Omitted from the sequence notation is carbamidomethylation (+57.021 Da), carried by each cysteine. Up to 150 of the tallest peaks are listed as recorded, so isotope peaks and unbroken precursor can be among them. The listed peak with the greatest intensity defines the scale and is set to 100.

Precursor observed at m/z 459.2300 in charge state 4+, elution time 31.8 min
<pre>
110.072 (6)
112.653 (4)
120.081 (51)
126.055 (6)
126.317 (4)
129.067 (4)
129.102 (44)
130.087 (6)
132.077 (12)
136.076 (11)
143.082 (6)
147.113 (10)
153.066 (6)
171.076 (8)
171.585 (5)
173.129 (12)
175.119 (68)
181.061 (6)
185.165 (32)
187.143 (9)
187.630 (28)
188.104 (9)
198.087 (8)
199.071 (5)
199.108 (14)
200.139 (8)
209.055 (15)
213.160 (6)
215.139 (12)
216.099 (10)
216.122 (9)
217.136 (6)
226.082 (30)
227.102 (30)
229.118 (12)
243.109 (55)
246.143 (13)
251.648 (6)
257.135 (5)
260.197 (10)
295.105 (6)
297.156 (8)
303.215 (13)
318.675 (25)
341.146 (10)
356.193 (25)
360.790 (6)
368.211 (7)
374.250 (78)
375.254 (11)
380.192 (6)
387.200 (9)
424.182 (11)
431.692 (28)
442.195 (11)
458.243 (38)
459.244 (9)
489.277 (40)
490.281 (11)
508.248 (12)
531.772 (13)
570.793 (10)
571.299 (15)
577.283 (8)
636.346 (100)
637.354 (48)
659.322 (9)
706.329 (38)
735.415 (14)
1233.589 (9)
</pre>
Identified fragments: -
Sequence: no peptide assigned
Neutral mass: 1832.891 Da

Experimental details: Species of origin: Homo sapiens. Cleavage enzyme: trypsin. MS/MS fragmentation: HCD.